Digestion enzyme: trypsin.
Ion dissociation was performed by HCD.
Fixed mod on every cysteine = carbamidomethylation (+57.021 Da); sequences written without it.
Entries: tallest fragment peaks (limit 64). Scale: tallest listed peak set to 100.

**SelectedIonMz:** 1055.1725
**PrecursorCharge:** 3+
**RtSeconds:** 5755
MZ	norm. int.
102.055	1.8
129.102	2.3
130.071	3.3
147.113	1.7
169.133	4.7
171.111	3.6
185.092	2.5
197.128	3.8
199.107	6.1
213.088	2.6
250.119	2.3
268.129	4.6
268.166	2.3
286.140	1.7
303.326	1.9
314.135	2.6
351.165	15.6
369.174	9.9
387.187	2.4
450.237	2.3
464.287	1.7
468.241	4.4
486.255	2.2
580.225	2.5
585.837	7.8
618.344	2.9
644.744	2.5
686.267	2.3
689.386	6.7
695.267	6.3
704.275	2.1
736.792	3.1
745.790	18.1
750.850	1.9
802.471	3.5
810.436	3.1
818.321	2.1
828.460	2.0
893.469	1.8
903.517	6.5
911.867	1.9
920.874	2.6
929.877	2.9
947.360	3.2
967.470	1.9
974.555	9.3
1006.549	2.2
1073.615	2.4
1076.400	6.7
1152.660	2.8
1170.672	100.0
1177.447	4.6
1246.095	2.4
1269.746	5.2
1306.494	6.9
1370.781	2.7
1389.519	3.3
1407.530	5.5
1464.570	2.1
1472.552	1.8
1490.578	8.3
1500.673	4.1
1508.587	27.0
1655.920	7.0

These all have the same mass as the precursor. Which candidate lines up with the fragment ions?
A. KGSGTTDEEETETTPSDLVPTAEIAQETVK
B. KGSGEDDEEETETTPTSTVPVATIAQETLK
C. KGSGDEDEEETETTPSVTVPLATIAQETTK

B, KGSGEDDEEETETTPTSTVPVATIAQETLK. Counting the matched b and y ions gives 1 for A, 21 for B and 11 for C.

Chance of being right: 99%
Identified fragments: immonium E = 102.055, y1-H2O = 129.102, y1 = 147.113, internal VP-CO = 169.133, internal VA = 171.111, internal VP = 197.128, internal TP = 199.107, internal PTS-H2O = 268.129, internal PVA = 268.166, internal PTS = 286.140, internal TPTS = 387.187, internal PTSTV = 486.255, b11-H2O^2 = 580.225, y11^2 = 585.837, y5 = 618.344, b12-H2O^2 = 644.744, y6 = 689.386, b13-H2O^2 = 695.267, b13^2 = 704.275, b14-H2O^2 = 745.790, y7 = 802.471, b8 = 818.321, y16^2 = 828.460, y8 = 903.517, b9 = 947.360, y9 = 974.555, y10 = 1073.615, b10 = 1076.400, y11-H2O = 1152.660, y11 = 1170.672, b11 = 1177.447, y12 = 1269.746, b12 = 1306.494, y13 = 1370.781, b13-H2O = 1389.519, b13 = 1407.530, b14-H2O = 1490.578, b29-NH3^2 = 1500.673, b14 = 1508.587, y16 = 1655.920